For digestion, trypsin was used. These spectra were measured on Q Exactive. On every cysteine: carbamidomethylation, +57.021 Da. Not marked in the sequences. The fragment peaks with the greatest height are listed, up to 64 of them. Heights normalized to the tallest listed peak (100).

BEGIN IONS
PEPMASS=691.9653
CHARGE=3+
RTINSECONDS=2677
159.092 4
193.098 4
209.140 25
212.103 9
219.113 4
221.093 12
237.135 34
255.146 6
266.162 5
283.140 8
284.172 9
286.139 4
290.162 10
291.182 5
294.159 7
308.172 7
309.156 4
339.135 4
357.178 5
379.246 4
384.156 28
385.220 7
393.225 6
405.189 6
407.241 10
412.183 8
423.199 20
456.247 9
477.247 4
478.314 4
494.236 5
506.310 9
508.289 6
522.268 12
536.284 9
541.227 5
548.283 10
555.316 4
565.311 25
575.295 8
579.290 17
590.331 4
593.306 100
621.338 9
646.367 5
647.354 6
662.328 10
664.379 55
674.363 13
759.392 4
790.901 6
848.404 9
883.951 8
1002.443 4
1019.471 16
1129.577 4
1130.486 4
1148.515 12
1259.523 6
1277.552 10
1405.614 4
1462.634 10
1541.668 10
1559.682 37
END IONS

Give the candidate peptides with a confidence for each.
YGYMPGGAEEGNWNYTHK 99%

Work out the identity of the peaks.
- y2, 284.17
- y3, 385.22
- y4, 548.28
- y5, 662.33
- y6, 848.40
- y8, 1019.47
- y9, 1148.52
- y10, 1277.55
- y12, 1405.61
- y13, 1462.63
- y14, 1559.68
- b2, 221.09
- b3, 384.16
- y2-H2O, 266.16
- y8-NH3, 1002.44
- y14-H2O, 1541.67
- a2, 193.10
- internal-PGG, 212.10
- internal-PGGA, 283.14
- internal-PGGAE, 412.18
- internal-PGGAEE, 541.23
- immonium W, 159.09

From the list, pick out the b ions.
b2 and b3.

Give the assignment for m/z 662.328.
At m/z 662.328: y5, corresponding to the last 5 residues (NYTHK), charge 1+.